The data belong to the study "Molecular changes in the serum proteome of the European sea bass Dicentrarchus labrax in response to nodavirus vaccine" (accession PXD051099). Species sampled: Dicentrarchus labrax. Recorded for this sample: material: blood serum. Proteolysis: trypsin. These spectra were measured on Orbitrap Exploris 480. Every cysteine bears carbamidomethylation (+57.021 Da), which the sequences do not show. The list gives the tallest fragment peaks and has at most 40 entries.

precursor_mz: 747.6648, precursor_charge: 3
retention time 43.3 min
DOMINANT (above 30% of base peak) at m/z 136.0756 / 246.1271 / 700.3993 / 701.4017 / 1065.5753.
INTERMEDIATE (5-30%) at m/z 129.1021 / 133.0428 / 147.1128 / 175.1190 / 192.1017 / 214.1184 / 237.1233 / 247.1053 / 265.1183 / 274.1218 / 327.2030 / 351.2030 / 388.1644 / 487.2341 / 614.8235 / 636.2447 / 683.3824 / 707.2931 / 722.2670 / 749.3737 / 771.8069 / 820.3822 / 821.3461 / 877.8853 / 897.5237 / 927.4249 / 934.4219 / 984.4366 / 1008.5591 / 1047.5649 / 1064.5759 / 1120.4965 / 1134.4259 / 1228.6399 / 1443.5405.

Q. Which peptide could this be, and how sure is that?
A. CINVIVVGDHGMEETHCDR (confidence 99%)

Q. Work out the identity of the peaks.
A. 175.1190 -> y1, 1134.4259 -> y9, 636.2447 -> y10²⁺, 1443.5405 -> y12, 722.2670 -> y12²⁺, 771.8069 -> y13²⁺, 821.3461 -> y14²⁺, 877.8853 -> y15²⁺, 927.4249 -> y16²⁺, 984.4366 -> y17²⁺, 274.1218 -> b2, 388.1644 -> b3, 487.2341 -> b4, 133.0428 -> a1, 246.1271 -> a2, 327.2030 -> internal INV
Probable second peptide in the scan: EDQWNIDTDSNR, charge 2, m/z 746.82; its peaks: 707.2931 -> y6, 820.3822 -> y7, 934.4219 -> y8, 1120.4965 -> y9